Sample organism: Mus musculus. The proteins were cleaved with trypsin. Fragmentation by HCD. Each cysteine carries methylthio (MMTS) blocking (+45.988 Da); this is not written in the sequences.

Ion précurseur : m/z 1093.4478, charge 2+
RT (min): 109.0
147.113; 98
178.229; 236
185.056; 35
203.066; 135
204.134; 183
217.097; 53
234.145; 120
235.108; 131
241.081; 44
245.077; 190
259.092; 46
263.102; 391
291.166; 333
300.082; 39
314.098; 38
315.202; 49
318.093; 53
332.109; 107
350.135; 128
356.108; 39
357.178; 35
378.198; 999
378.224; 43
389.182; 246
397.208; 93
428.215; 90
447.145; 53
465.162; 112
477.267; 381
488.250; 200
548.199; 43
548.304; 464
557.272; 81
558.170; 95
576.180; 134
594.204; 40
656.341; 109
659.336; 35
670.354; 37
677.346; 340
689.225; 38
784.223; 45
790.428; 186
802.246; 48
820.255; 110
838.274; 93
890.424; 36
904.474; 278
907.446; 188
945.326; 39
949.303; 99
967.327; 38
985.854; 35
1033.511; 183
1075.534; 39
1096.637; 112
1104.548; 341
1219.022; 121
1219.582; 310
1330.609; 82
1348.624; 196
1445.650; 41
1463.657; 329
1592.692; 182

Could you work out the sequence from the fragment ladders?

Precursor: m/z 1093.4478; charge: 2+; neutral mass: 2184.881 Da.

y ions read from the C-terminal end; the starting point is water plus a proton (19.018):
y1 147.113: +128.095 = K
y2 204.134: +57.021 = G
y3 291.166: +87.032 = S
y4 378.198: +87.032 = S
y5 477.267: +99.069 = V
y6 548.304: +71.037 = A
y7 677.346: +129.042 = E
y8 790.428: +113.082 = L/I
y9 904.474: +114.046 = N
y10 1033.511: +129.037 = E
y11 1104.548: +71.037 = A
y12 1219.582: +115.034 = D
y13 1348.624: +129.042 = E
y14 1463.657: +115.033 = D
y15 1592.692: +129.035 = E
Taking the last y ion from MH+ leaves 593.20 = residues not identified by this step

Stepping through the b ions from the N-terminus, beginning from a proton (1.007):
b2 263.102: +262.095 = possibly C(+45.99) + L/I, or D + F, or M + M
b3 350.135: +87.033 = S
b4 465.162: +115.027 = D
b5 594.204: +129.042 = E
b7 838.274: +244.070 = possibly D + E, or M(+15.99) + P

Result: {262.095}SDEEDEDAENLEAVSSGK, incomplete where a mass is shown. Mass does not tell L from I, so L stands for either.

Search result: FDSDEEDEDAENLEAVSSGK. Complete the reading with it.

- FD: calculated 262.095, observed 262.095
The peptide's calculated mass is 2184.882 Da.

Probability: 99%
Peaks accounted for:
147.113 → y1 +K
204.134 → y2 +G
291.166 → y3 +S
378.198 → y4 +S
477.267 → y5 +V
548.304 → y6 +A
677.346 → y7 +E
790.428 → y8 +L
904.474 → y9 +N
1033.511 → y10 +E
1104.548 → y11 +A
1219.582 → y12 +D
1348.624 → y13 +E
1463.657 → y14 +D
1592.692 → y15 +E
263.102 → b2 +FD
350.135 → b3 +S
465.162 → b4 +D
594.204 → b5 +E
838.274 → b7 +ED
659.336 → y7-H2O
1330.609 → y13-H2O
1445.650 → y14-H2O
820.255 → b7-H2O
949.303 → b8-H2O
235.108 → a2
185.056 → int DS-H2O
203.066 → int DS
241.081 → int EE-H2O
245.077 → int DE
259.092 → int EE
300.082 → int DSD-H2O
314.098 → int SDE-H2O
318.093 → int DSD
332.109 → int SDE
357.178 → int ENL
428.215 → int AENL